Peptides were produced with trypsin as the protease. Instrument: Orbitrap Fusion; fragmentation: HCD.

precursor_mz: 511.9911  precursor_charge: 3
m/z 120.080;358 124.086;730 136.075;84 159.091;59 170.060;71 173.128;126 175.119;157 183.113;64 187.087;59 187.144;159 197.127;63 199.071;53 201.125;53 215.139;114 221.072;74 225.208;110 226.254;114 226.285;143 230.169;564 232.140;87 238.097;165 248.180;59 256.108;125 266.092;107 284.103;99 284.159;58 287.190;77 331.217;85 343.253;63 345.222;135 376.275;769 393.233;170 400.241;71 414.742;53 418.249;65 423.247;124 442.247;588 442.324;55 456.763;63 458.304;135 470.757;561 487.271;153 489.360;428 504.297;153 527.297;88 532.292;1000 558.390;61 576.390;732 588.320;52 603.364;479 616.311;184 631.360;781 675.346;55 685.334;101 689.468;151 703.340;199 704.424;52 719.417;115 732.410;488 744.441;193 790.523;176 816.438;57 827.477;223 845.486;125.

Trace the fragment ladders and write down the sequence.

The precursor, m/z 511.9911 with charge state 3+, has neutral mass 1532.951 Da.

y series, C-terminal end first, starting from the mass of water plus a proton (19.018):
y1 376.275: +357.257 = K(+229.16)
y2 489.360: +113.085 = L/I
y3 576.390: +87.030 = S
y4 689.468: +113.078 = L/I
y5 790.523: +101.055 = T
Last y -> MH+ (whole peptide): 743.44 = a stretch of undetermined residues

The b ladder begins at 1.007 (a proton) and is read from the N-terminus:
b1 331.217: +330.210 = T with the terminal +229.16
b2 418.249: +87.032 = S
b3 532.292: +114.043 = N
b4 631.360: +99.068 = V
b5 744.441: +113.081 = L/I
b6 845.486: +101.045 = T

The spectrum matches (tmt)-TSNVLTLSLK(tmt), whose calculated mass is 1532.954 Da. Note that the steps do not separate L from I.

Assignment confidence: 0.99
Peaks accounted for:
b3 532.292
b4 631.360
y1 376.275
y3 576.390
tag ion 230.169
a4 603.364
y2 489.360
b6-H2O 827.477
b5 744.441
y5 790.523
a3 504.297
y4 689.468
b6 845.486
b1 331.217
b2-H2O 400.241
b2 418.249